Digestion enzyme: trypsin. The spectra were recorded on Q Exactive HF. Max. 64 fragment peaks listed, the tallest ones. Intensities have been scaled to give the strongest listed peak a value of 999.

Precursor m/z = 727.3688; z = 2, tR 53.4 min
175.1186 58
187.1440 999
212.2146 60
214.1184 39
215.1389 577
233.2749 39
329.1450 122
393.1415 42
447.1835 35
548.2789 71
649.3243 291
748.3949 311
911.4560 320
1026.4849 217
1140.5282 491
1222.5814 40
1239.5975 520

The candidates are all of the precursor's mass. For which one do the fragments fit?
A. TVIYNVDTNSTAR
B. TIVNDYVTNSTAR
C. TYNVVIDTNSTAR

Chosen: B (TIVNDYVTNSTAR). Totals of matched b and y ions: 4 for A, 9 for B and 3 for C.

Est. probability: 99%
Peak labels: y1 at 175.1186, a2 at 187.1440, int VN at 214.1184, b2 at 215.1389, int VND at 329.1450, int NDY at 393.1415, y5 at 548.2789, y6 at 649.3243, y7 at 748.3949, y8 at 911.4560, y9 at 1026.4849, y10 at 1140.5282, y11 at 1239.5975